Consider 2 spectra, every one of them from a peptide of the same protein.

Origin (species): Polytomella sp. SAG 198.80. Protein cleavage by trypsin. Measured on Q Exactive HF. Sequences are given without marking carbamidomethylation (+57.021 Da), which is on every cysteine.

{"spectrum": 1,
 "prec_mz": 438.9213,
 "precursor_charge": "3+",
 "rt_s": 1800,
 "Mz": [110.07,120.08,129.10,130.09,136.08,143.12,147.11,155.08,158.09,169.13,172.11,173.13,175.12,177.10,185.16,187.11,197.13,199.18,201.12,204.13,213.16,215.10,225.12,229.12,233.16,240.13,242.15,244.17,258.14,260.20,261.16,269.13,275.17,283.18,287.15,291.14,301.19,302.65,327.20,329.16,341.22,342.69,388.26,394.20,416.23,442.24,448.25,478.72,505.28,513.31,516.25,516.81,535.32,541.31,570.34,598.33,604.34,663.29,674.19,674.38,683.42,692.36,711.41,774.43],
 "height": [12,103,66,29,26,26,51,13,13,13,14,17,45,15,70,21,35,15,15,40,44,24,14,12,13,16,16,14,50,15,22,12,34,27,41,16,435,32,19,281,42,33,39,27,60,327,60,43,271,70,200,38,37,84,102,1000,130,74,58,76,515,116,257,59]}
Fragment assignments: 147.11 y1+ +K, 204.13 y2+ +G, 301.19 y3+ +P, 448.25 y4+ +F, 505.28 y5+ +G, 604.34 y6+ +V, 329.16 b3+ +RGD, 442.24 b4+ +I, 541.31 b5+ +V, 598.33 b6+ +G, 711.41 b7+ +I, 129.10 y1-H2O+, 130.09 y1-NH3+, 187.11 y2-NH3+, 283.18 y3-H2O+, 513.31 a5+, 570.34 a6+, 683.42 a7+, 155.08 int PG, 185.16 int IV-CO, 201.12 int DI-CO, 213.16 int IV, 229.12 int DI, 327.20 int GIVG, 120.08 F immonium
Leading candidate: RGDIVGIVGFPGK 99%

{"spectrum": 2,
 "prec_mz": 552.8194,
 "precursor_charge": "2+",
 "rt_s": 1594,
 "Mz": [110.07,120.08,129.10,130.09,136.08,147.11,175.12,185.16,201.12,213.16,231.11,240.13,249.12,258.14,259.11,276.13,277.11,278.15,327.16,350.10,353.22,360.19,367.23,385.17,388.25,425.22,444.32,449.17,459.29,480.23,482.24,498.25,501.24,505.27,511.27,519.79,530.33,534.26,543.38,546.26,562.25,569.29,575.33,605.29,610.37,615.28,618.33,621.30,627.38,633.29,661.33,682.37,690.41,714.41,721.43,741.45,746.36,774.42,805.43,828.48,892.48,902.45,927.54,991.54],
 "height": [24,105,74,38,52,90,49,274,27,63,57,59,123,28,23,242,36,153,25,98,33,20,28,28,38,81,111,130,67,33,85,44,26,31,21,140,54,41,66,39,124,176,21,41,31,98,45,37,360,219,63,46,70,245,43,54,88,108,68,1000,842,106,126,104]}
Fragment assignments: 147.11 y1+ +K, 444.32 y4+ +LAI, 543.38 y5+ +V, 892.48 y8+ +SDM(+15.99), 991.54 y9+ +V, 213.16 b2+ +LV, 562.25 b5+ +SDM(+15.99), 129.10 y1-H2O+, 130.09 y1-NH3+, 741.45 y7-CH4SO+, 828.48 y8-CH4SO+, 927.54 y9-CH4SO+, 185.16 a2+, 534.26 a5+, 350.10 int SDM(+15.99), 360.19 int M(+15.99)VL, 449.17 int VSDM(+15.99)
Leading candidate: LVSDM(+15.99)VLAIK 99%
Likely interfering peptide: EFLSPAALQK [z=2] - 388.25 y3+, 459.29 y4+, 530.33 y5+, 627.38 y6+, 714.41 y7+

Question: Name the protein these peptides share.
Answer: Lysine--tRNA ligase (PPAR00522_LOCUS17326, A0A7S0YMZ5, Polytomella parva).

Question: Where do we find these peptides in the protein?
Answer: RGDIVGIVGFPGK (237-249), LVSDMVLAIK (416-425).

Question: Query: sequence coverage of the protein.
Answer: In residues: 23 of 633, or 4%.